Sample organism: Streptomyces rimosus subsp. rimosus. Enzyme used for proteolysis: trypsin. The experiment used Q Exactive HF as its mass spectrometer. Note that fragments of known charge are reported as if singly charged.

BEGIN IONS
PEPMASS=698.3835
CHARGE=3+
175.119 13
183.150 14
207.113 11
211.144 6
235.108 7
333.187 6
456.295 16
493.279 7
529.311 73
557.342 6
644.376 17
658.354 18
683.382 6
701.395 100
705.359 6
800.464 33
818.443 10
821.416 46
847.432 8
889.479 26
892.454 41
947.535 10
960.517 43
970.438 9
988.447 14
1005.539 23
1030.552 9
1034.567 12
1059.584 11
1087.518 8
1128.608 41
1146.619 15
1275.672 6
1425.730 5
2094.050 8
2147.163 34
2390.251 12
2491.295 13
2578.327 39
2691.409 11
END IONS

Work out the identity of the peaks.
175.119: y1; 183.150: int(PI-CO); 207.113: int(SF-CO); 211.144: int(PI); 235.108: int(SF); 456.295: y4; 493.279: b4; 557.342: y5; 644.376: y6; 683.382: y7-H2O; 701.395: y7; 705.359: b6; 800.464: y8; 818.443: b7; 889.479: b8; 947.535: y9; 960.517: b9; 1034.567: y10; 1059.584: b10; 1128.608: b11-H2O; 1146.619: b11; 1275.672: b12-H2O

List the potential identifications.
ILEHPDIAAVSFVGSTPIAR - confident, 99%

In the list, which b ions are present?
b4, b6, b7, b8, b9, b10 and b11.

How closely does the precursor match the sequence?
Calculation gives m/z 698.3845, hence an error of -1.4 ppm.

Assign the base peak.
The signal at m/z 701.395 is annotated y7: the last 7 residues (GSTPIAR), charge 1+.